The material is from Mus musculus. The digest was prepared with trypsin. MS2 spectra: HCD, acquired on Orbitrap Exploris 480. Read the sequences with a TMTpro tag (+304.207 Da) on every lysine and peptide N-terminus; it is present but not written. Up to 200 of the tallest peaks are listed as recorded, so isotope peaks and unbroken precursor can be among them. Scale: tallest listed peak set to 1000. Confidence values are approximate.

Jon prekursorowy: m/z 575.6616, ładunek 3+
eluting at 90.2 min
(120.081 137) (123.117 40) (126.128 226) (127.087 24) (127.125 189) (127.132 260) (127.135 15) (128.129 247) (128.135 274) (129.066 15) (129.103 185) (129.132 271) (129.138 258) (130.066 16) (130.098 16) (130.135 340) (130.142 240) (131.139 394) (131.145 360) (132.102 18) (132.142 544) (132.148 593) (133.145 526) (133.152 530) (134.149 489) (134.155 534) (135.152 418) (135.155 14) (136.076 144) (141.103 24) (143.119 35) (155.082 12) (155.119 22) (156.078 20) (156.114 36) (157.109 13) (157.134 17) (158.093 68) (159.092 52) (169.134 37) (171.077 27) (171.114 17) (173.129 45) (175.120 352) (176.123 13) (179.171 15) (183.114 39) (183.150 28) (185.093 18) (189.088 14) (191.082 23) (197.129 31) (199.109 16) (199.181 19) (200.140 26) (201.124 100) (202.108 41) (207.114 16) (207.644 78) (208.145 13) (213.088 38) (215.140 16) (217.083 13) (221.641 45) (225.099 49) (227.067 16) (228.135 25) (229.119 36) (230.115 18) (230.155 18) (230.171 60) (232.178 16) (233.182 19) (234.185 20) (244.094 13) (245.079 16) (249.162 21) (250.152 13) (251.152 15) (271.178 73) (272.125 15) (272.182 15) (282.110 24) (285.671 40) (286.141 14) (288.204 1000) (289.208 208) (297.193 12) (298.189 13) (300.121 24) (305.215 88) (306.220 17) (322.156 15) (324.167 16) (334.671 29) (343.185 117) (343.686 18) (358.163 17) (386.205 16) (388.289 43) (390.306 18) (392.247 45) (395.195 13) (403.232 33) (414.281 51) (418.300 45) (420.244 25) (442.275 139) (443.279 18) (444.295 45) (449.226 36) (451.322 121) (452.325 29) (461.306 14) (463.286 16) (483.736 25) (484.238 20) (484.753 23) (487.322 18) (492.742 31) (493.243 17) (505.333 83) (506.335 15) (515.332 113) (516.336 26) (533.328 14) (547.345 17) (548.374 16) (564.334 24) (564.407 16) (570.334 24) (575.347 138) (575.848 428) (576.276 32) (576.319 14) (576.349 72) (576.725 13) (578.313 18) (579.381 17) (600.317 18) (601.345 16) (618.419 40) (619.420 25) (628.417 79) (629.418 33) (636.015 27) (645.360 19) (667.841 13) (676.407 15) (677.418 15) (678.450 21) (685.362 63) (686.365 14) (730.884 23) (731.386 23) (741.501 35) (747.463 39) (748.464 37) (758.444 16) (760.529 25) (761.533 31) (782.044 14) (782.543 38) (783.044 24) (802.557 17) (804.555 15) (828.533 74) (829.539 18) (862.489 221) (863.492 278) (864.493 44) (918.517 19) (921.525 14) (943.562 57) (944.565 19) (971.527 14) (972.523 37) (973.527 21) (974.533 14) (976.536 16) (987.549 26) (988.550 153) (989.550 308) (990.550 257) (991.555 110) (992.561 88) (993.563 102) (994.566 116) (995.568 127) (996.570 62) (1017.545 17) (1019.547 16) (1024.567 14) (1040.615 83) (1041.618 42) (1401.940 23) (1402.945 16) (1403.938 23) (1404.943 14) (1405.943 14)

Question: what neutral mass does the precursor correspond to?
Taking the proton mass 1.00728 off the m/z and then multiplying by 3 gives 1723.963 Da.

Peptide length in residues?
Length: 13 residues.

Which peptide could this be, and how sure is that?
HQDPDSLIAGVIR
Assignment confidence: secure, 99%

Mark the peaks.
175.120 (y1), 288.204 (y2), 444.295 (y4), 515.332 (y5), 628.417 (y6), 741.501 (y7), 828.533 (y8), 943.562 (y9), 1040.615 (y10), 442.275 (b1), 221.641 (b1^2), 570.334 (b2), 285.671 (b2^2), 685.362 (b3), 343.185 (b3^2), 449.226 (b5^2), 492.742 (b6^2), 157.109 (y1-18), 158.093 (y1-17), 271.178 (y2-17), 334.671 (b3-17^2), 483.736 (b6-18^2), 414.281 (a1), 129.066 (internal AG), 173.129 (internal SL-28), 183.114 (internal SL-18), 185.093 (internal DP-28), 201.124 (internal SL), 213.088 (internal DP), 228.135 (internal AGV), 244.094 (internal QD), 282.110 (internal PDS-18), 300.121 (internal PDS), 305.215 (whole tag), 126.128 (tag reporter), 127.125 (tag reporter), 127.132 (tag reporter), 127.135 (tag reporter), 128.129 (tag reporter), 128.135 (tag reporter), 129.132 (tag reporter), 129.138 (tag reporter), 130.135 (tag reporter), 130.142 (tag reporter), 131.139 (tag reporter), 131.145 (tag reporter), 132.142 (tag reporter), 132.148 (tag reporter), 133.145 (tag reporter), 133.152 (tag reporter), 134.149 (tag reporter), 134.155 (tag reporter), 135.152 (tag reporter), 135.155 (tag reporter), 176.123 (y1+i), 272.182 (y2-17+i), 289.208 (y2+i), 306.220 (whole tag+i), 343.686 (b3^2+i), 443.279 (b1+i), 484.238 (b6-18^2+i), 493.243 (b6^2+i), 516.336 (y5+i), 629.418 (y6+i), 686.365 (b3+i), 829.539 (y8+i), 944.565 (y9+i), 1041.618 (y10+i)

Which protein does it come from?
TBC1 domain family member 17 (Tbc1d17, Q8BYH7), residues 24 to 36.